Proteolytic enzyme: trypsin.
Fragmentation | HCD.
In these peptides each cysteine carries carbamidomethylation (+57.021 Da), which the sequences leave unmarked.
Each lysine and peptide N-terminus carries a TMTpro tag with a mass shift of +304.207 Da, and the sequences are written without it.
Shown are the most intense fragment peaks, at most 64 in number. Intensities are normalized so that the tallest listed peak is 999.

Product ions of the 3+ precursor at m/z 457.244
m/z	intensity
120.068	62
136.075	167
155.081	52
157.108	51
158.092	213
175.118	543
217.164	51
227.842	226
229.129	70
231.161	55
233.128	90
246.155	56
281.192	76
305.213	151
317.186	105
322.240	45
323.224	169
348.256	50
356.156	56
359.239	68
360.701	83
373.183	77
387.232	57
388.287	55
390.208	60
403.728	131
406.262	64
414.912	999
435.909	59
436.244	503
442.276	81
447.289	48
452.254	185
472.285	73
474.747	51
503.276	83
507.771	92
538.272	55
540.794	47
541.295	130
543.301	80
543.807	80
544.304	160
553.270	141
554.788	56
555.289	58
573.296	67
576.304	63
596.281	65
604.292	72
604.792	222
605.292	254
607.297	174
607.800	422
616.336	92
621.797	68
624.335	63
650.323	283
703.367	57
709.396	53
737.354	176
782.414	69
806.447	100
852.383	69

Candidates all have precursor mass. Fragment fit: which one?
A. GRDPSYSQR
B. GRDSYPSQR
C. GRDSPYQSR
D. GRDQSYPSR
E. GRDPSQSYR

Option: C; peptide: GRDSPYQSR.

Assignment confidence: 99%
Fragment annotation: 175.118 y1, 390.208 y3, 553.270 y4, 650.323 y5, 737.354 y6, 852.383 y7, 317.186 b3^2+, 360.701 b4^2+, 554.788 b7^2+, 157.108 y1-H2O, 158.092 y1-NH3, 373.183 y3-NH3, 616.336 b3-NH3, 703.367 b4-NH3, 136.075 Imm-Y, 305.213 tag ion, 555.289 b7^2+ M+1